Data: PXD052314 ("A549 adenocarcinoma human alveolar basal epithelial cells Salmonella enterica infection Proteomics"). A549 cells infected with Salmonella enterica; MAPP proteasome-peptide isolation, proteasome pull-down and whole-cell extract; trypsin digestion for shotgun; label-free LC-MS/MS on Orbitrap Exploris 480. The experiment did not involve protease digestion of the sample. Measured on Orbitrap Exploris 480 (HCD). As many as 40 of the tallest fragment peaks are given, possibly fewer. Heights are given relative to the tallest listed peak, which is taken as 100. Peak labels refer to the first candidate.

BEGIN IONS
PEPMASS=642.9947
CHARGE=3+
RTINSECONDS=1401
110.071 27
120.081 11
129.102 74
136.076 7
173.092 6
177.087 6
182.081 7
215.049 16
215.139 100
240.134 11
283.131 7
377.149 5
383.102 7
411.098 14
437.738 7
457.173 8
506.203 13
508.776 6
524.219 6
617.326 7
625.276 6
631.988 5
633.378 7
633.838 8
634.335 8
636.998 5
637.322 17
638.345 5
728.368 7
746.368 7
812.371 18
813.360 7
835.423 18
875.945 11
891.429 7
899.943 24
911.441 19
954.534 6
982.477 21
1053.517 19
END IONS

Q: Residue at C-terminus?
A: Alanine (A).

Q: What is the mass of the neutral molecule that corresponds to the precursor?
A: First m/z − 1.00728, then × 3: 1925.962 Da.

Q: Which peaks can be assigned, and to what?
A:
- 177.087: y2
- 812.371: y7
- 911.441: y8
- 982.477: y9
- 1053.517: y10
- 835.423: y16^2
- 899.943: y17^2
- 617.326: b6
- 746.368: b7
- 437.738: b8^2
- 508.776: b10^2
- 875.945: b16^2
- 891.429: y17-NH3^2
- 240.134: b2-H2O
- 636.998: precursor-H2O^3
- 637.322: precursor-NH3^3
- 120.081: Imm-F

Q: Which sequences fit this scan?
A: KEGSSKEKAAVFRSMNSA [secure]

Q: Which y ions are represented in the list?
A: y2, y7, y8, y9, y10, y16 and y17.

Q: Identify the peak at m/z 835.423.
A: m/z 835.423 = y16^2; the last 16 residues (GSSKEKAAVFRSMNSA), charge 2+.

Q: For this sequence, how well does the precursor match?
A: By calculation the m/z is 642.9949, which means an error of -0.3 ppm.

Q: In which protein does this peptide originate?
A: Aminoacyl tRNA synthase complex-interacting multifunctional protein 2 (AIMP2, Q13155, Homo sapiens), residues 245 to 262.